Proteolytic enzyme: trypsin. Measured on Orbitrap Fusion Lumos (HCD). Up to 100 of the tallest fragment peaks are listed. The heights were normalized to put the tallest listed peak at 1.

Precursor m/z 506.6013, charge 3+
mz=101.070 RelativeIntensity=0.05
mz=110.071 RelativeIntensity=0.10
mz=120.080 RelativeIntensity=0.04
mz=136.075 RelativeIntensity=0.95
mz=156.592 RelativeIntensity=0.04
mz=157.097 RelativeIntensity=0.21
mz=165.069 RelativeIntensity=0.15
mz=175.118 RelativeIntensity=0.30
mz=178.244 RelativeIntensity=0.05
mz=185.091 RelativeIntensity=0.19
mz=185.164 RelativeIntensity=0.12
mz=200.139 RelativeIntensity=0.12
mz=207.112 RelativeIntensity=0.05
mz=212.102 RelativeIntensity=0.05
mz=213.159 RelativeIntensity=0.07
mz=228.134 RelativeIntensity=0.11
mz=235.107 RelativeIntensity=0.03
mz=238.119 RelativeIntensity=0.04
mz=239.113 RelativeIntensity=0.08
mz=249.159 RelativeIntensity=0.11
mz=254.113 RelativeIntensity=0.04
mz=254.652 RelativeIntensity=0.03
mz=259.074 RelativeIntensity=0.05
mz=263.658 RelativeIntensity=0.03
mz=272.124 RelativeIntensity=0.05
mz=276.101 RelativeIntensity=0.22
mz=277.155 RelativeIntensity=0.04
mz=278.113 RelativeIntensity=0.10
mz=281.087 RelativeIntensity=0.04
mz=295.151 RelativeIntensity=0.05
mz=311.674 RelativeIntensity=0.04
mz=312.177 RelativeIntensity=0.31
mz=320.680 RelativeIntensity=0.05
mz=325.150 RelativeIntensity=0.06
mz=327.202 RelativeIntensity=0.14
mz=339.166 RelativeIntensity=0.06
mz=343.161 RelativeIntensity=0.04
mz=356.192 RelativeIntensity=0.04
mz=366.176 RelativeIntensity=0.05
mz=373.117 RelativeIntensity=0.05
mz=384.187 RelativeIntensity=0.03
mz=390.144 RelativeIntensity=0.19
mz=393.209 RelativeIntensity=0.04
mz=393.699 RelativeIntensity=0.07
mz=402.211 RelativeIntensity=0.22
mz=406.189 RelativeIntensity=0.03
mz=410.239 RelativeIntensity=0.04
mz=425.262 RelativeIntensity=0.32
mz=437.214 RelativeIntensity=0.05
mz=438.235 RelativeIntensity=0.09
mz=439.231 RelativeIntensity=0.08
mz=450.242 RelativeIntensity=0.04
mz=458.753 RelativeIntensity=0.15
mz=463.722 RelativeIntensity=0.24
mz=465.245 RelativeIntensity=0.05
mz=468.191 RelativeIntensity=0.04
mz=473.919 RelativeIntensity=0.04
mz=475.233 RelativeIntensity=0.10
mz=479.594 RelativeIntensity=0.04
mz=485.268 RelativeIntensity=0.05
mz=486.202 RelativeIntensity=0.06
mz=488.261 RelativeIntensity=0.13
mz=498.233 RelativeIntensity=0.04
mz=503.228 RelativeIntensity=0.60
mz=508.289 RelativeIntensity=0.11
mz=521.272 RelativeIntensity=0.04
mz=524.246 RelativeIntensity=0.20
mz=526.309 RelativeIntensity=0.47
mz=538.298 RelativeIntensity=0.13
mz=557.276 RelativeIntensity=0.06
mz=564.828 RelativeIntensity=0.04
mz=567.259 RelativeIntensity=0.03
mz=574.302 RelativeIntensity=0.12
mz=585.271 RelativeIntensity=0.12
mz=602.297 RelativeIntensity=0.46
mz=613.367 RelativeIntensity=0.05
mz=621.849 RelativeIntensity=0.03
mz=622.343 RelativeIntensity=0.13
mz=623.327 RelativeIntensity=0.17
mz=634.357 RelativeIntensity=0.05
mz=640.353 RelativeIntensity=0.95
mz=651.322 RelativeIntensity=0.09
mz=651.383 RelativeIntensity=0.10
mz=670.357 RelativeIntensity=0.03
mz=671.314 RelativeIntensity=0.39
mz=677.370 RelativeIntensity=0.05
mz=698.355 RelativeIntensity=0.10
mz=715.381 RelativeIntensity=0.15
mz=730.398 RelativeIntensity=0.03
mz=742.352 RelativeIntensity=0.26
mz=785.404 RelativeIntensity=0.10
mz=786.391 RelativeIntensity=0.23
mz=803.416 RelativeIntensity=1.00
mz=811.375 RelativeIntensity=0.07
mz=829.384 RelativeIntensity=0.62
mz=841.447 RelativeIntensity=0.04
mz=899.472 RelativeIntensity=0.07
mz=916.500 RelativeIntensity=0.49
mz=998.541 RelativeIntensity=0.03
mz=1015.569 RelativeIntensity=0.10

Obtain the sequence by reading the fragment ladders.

The precursor sits at m/z 506.6013 with charge 3+, so the neutral mass is 1516.782 Da.

y-ion series, C-terminus onward, starting at 19.018 (water plus a proton):
y1 175.118: +156.100 = R
y2 312.177: +137.059 = H
y3 425.262: +113.085 = L/I
y4 526.309: +101.047 = T
y5 640.353: +114.044 = N
y6 803.416: +163.063 = Y
y7 916.500: +113.084 = L/I
y8 1015.569: +99.069 = V
The whole peptide (MH+) lies 502.22 above the last y ion, matching an open gap

b ions: N-terminus first, starting mass one proton (1.007):
b2 276.101: +275.094 = a gap that fits M(+15.99) + Q (order open)
b3 390.144: +114.043 = N
b4 503.228: +113.084 = L/I
b5 602.297: +99.069 = V
b6 715.381: +113.084 = L/I

What the steps support is (275.094 Da)NLVLYNTLHR; they leave the rest open. Each L may be isoleucine.

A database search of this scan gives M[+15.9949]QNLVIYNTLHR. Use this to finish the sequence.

275.094 Da is M[+15.9949]Q, whose residues add up to 275.094.
Total: 1516.782 Da calculated, 1516.782 Da from the precursor.

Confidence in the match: 0.99
Peaks accounted for: 101.070 imm. Q, 110.071 imm. H, 136.075 imm. Y, 156.592 y2²⁺, 175.118 y1, 185.164 int LV-CO, 200.139 int NL-CO, 212.102 b2-CH4SO, 213.159 int LV, 228.134 int NL, 249.159 int IY-CO, 254.652 y4-H2O²⁺, 259.074 b2-NH3, 263.658 y4²⁺, 276.101 b2, 277.155 int IY, 278.113 int YN, 295.151 y2-NH3, 311.674 y5-H2O²⁺, 312.177 y2, 320.680 y5²⁺, 327.202 int NLV, 356.192 int QNL, 373.117 b3-NH3, 390.144 b3, 393.209 y6-H2O²⁺, 393.699 y6-NH3²⁺, 402.211 y6²⁺, 425.262 y3, 439.231 b4-CH4SO, 450.242 y7-NH3²⁺, 458.753 y7²⁺, 475.233 a4, 485.268 prec-CH4SO³⁺, 486.202 b4-NH3, 503.228 b4, 508.289 y8²⁺, 526.309 y4, 538.298 b5-CH4SO, 564.828 y9²⁺, 574.302 a5, 585.271 b5-NH3, 602.297 b5, 621.849 y10²⁺, 622.343 y5-H2O, 623.327 y5-NH3, 640.353 y5, 651.383 b6-CH4SO, 677.370 y11-NH3²⁺, 698.355 b6-NH3, 715.381 b6, 785.404 y6-H2O, 786.391 y6-NH3, 803.416 y6, 899.472 y7-NH3, 916.500 y7, 998.541 y8-NH3, 1015.569 y8